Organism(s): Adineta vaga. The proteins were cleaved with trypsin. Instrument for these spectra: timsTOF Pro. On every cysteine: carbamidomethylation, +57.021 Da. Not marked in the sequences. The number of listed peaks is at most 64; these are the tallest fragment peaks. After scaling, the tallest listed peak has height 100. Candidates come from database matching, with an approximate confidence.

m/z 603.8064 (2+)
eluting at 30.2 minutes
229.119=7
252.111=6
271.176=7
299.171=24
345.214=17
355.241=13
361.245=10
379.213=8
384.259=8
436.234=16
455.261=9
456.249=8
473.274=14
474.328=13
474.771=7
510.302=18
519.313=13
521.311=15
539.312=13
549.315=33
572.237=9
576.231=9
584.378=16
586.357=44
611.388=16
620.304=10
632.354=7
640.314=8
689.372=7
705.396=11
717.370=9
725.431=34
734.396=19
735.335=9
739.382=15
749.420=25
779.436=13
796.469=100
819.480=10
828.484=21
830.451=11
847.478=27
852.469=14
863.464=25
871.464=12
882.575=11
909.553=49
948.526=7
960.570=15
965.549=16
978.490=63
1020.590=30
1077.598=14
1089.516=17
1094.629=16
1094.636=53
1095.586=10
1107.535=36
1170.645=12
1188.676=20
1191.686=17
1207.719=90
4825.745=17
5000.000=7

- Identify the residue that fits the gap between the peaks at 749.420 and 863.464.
  The spacing of 114.044 matches asparagine (N), whose residue mass is 114.043.

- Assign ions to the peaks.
    978.490 y8
  586.357 y5
  1107.535 y9
  863.464 y7
  749.420 y6
  345.214 y3
  1089.516 y9-H2O
  473.274 y4
  455.261 y4-H2O
  456.249 y4-NH3
  229.119 b2

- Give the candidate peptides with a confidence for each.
  VEDNYLQTPK - very strong, 99%

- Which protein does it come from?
  AAA+ ATPase domain-containing protein (EDS130_LOCUS30510, A0A815DJQ3, Adineta ricciae), residues 4657 to 4666; the same sequence is also encoded elsewhere (other genes: 10).

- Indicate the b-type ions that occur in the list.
  b2.